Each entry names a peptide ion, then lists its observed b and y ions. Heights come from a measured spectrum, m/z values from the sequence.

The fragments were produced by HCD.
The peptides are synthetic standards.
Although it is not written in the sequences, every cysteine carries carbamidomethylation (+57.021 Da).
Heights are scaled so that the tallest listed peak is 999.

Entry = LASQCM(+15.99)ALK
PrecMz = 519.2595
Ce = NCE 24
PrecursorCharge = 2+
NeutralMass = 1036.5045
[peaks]
- m/z 853.39 I 999 [y7+]
- m/z 427.20 I 632 [y7++]
- m/z 185.13 I 501 [b2+]
- m/z 638.30 I 262 [y5+]
- m/z 924.43 I 250 [y8+]
- m/z 462.72 I 184 [y8++]
- m/z 147.11 I 161 [y1+]
- m/z 766.36 I 130 [y6+]
- m/z 478.27 I 74 [y4+]
- m/z 891.41 I 67 [b8+]
- m/z 272.16 I 66 [b3+]
- m/z 260.20 I 50 [y2+]
- m/z 383.68 I 44 [y6++]
- m/z 778.32 I 34 [b7+]
- m/z 331.23 I 31 [y3+]
- m/z 707.29 I 30 [b6+]
- m/z 400.22 I 23 [b4+]
- m/z 560.25 I 8 [b5+]
//

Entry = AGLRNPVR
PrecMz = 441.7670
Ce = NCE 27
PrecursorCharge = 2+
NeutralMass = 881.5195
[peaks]
- m/z 175.12 I 999 [y1+]
- m/z 708.42 I 592 [b7+]
- m/z 485.28 I 284 [y4+]
- m/z 512.29 I 254 [b5+]
- m/z 371.24 I 216 [y3+]
- m/z 398.25 I 135 [b4+]
- m/z 305.18 I 98 [b6++]
- m/z 377.74 I 25 [y6++]
- m/z 129.07 I 25 [b2+]
- m/z 242.15 I 22 [b3+]
- m/z 609.35 I 17 [b6+]
- m/z 354.71 I 14 [b7++]
//

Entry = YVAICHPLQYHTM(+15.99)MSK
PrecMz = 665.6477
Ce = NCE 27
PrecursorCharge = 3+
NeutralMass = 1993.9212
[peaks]
- m/z 866.90 I 999 [y14++]
- m/z 263.14 I 213 [b2+]
- m/z 774.84 I 210 [y12++]
- m/z 831.38 I 156 [y13++]
- m/z 334.18 I 104 [b3+]
- m/z 694.83 I 100 [y11++]
- m/z 1251.59 I 86 [y10+]
- m/z 916.44 I 84 [y15++]
- m/z 626.30 I 83 [y10++]
- m/z 750.33 I 46 [y6+]
- m/z 613.27 I 41 [y5+]
- m/z 913.39 I 23 [y7+]
- m/z 375.67 I 18 [y6++]
- m/z 744.35 I 14 [b6+]
- m/z 1041.45 I 12 [y8+]
- m/z 447.26 I 11 [b4+]
- m/z 512.22 I 11 [y4+]
- m/z 1154.53 I 10 [y9+]
- m/z 234.14 I 10 [y2+]
- m/z 1388.64 I 8 [y11+]
- m/z 1082.55 I 8 [b9+]
- m/z 691.84 I 7 [b11++]
- m/z 365.19 I 6 [y3+]
- m/z 147.11 I 6 [y1+]
- m/z 607.29 I 6 [b5+]
- m/z 521.23 I 6 [y8++]
- m/z 924.92 I 6 [b15++]
- m/z 457.20 I 5 [y7++]
- m/z 881.40 I 5 [b14++]
- m/z 742.36 I 4 [b12++]
//

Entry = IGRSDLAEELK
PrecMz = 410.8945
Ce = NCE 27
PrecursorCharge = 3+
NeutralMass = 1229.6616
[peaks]
- m/z 559.30 I 999 [y10++]
- m/z 529.27 I 338 [b5+]
- m/z 589.32 I 261 [y5+]
- m/z 518.28 I 206 [y4+]
- m/z 260.20 I 185 [y2+]
- m/z 642.36 I 170 [b6+]
- m/z 147.11 I 115 [y1+]
- m/z 265.14 I 106 [b5++]
- m/z 389.24 I 58 [y3+]
- m/z 971.48 I 52 [b9+]
- m/z 713.39 I 51 [b7+]
- m/z 295.16 I 30 [y5++]
- m/z 702.40 I 27 [y6+]
- m/z 530.79 I 24 [y9++]
- m/z 842.44 I 21 [b8+]
- m/z 321.68 I 10 [b6++]
- m/z 421.72 I 8 [b8++]
- m/z 327.21 I 8 [b3+]
- m/z 904.46 I 6 [y8+]
- m/z 414.25 I 6 [b4+]
- m/z 357.20 I 5 [b7++]
- m/z 486.24 I 5 [b9++]
- m/z 351.71 I 4 [y6++]
- m/z 817.43 I 3 [y7+]
- m/z 171.11 I 3 [b2+]
//

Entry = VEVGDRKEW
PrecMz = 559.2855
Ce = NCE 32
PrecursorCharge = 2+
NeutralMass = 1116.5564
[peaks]
- m/z 889.45 I 999 [y7+]
- m/z 229.12 I 713 [b2+]
- m/z 790.38 I 698 [y6+]
- m/z 445.23 I 448 [y7++]
- m/z 1018.50 I 277 [y8+]
- m/z 509.75 I 273 [y8++]
- m/z 618.34 I 125 [y4+]
- m/z 457.24 I 125 [b8++]
- m/z 205.10 I 102 [y1+]
- m/z 913.47 I 89 [b8+]
- m/z 784.43 I 85 [b7+]
- m/z 395.70 I 61 [y6++]
- m/z 733.36 I 56 [y5+]
- m/z 328.19 I 28 [b3+]
- m/z 462.23 I 21 [y3+]
- m/z 309.67 I 17 [y4++]
- m/z 656.34 I 14 [b6+]
- m/z 500.24 I 10 [b5+]
- m/z 334.14 I 9 [y2+]
- m/z 367.19 I 6 [y5++]
//

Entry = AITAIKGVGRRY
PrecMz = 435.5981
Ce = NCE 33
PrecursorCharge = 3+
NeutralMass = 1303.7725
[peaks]
- m/z 560.83 I 999 [y10++]
- m/z 510.31 I 188 [y9++]
- m/z 474.79 I 137 [y8++]
- m/z 182.08 I 122 [y1+]
- m/z 418.25 I 72 [y7++]
- m/z 185.13 I 65 [b2+]
- m/z 470.30 I 42 [b5+]
- m/z 617.37 I 38 [y11++]
- m/z 354.20 I 34 [y6++]
- m/z 707.39 I 32 [y6+]
- m/z 338.18 I 27 [y2+]
- m/z 835.49 I 21 [y7+]
- m/z 286.18 I 14 [b3+]
//

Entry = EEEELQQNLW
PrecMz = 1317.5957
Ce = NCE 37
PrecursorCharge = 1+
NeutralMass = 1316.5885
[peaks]
- m/z 259.09 I 999 [b2+]
- m/z 388.14 I 370 [b3+]
- m/z 517.18 I 168 [b4+]
- m/z 205.10 I 71 [y1+]
//

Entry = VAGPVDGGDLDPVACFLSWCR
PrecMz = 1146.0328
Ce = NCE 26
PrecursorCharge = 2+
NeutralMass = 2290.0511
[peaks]
- m/z 1295.60 I 999 [y10+]
- m/z 1060.98 I 475 [y19++]
- m/z 608.26 I 431 [y4+]
- m/z 1099.48 I 410 [y8+]
- m/z 996.46 I 375 [b11+]
- m/z 1410.63 I 329 [y11+]
- m/z 1032.47 I 321 [y18++]
- m/z 1028.44 I 282 [y7+]
- m/z 539.28 I 198 [b6+]
- m/z 868.41 I 191 [y6+]
- m/z 1752.78 I 187 [y15+]
- m/z 1867.81 I 175 [y16+]
- m/z 424.26 I 163 [b5+]
- m/z 335.15 I 155 [y2+]
- m/z 521.23 I 150 [y3+]
- m/z 721.35 I 149 [y5+]
- m/z 1523.71 I 136 [y12+]
- m/z 325.19 I 136 [b4+]
- m/z 175.12 I 114 [y1+]
- m/z 768.35 I 111 [b9+]
- m/z 881.44 I 98 [b10+]
- m/z 1695.76 I 87 [y14+]
- m/z 1638.74 I 86 [y13+]
- m/z 1192.58 I 75 [b13+]
- m/z 1096.50 I 72 [y20++]
- m/z 1263.62 I 61 [b14+]
- m/z 1683.80 I 49 [b17+]
- m/z 596.30 I 46 [b7+]
- m/z 1093.52 I 45 [b12+]
- m/z 934.41 I 35 [y16++]
- m/z 1198.55 I 35 [y9+]
- m/z 228.13 I 33 [b3+]
- m/z 1423.65 I 31 [b15+]
- m/z 653.33 I 28 [b8+]
//

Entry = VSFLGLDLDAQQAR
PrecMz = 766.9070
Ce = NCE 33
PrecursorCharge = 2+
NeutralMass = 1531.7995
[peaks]
- m/z 1086.55 I 999 [y10+]
- m/z 916.45 I 625 [y8+]
- m/z 573.31 I 405 [y5+]
- m/z 801.42 I 367 [y7+]
- m/z 688.34 I 330 [y6+]
- m/z 1029.53 I 239 [y9+]
- m/z 334.18 I 198 [b3+]
- m/z 1199.64 I 175 [y11+]
- m/z 175.12 I 97 [y1+]
- m/z 187.11 I 94 [b2+]
- m/z 502.27 I 83 [y4+]
- m/z 374.21 I 81 [y3+]
- m/z 246.16 I 75 [y2+]
- m/z 1346.71 I 61 [y12+]
- m/z 504.28 I 39 [b5+]
- m/z 447.26 I 33 [b4+]
- m/z 600.32 I 29 [y11++]
- m/z 1031.54 I 25 [b10+]
- m/z 732.39 I 21 [b7+]
- m/z 1433.74 I 17 [y13+]
- m/z 617.37 I 14 [b6+]
//